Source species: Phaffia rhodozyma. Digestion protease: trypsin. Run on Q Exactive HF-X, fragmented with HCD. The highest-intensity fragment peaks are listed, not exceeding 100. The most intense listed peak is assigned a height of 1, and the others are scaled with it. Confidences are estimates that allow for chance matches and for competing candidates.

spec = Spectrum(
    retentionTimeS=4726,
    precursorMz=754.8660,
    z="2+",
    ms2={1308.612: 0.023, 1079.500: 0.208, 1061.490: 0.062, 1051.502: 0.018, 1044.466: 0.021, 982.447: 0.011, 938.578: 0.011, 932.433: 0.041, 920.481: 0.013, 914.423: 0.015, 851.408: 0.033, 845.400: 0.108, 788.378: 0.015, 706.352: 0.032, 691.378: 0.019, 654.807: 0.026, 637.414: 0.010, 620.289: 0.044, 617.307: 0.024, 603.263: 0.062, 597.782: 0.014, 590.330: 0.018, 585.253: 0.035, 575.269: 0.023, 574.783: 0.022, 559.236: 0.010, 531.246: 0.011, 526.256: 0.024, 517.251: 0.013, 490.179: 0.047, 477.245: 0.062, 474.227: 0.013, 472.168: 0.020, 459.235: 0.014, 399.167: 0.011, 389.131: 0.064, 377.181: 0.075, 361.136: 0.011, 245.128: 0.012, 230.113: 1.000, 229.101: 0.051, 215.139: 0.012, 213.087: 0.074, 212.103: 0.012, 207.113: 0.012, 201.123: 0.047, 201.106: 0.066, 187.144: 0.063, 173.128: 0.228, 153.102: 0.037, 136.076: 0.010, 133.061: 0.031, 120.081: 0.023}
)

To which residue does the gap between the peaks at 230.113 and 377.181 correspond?
Taking the difference yields 147.068, in agreement with phenylalanine (F), residue mass 147.068.

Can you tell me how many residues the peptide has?
12 residues.

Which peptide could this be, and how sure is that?
SIPMC[+57.0215]TLK[+114.0429]SFPN, 0.99

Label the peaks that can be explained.
120.081: immonium F, 133.061: y1, 173.128: a2, 187.144: int. TL-28, 201.106: int. PM-28, 201.123: b2, 212.103: y2-18, 213.087: y2-17, 215.139: int. TL, 229.101: int. PM, 230.113: y2, 245.128: int. FP, 377.181: y3, 389.131: int. PMC[+57.0215], 459.235: int. K[+114.0429]SF-18, 477.245: int. K[+114.0429]SF, 490.179: int. PMC[+57.0215]T, 590.330: int. LK[+114.0429]SF, 603.263: int. PMC[+57.0215]TL, 617.307: int. C[+57.0215]TLK[+114.0429], 654.807: y10(2+), 706.352: y5, 845.400: int. PMC[+57.0215]TLK[+114.0429], 920.481: y7, 1308.612: y10

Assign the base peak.
mz=230.113; ion=y2; description=the last 2 residues (PN), charge 1+

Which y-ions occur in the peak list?
y1, y2, y3, y5, y7 and y10.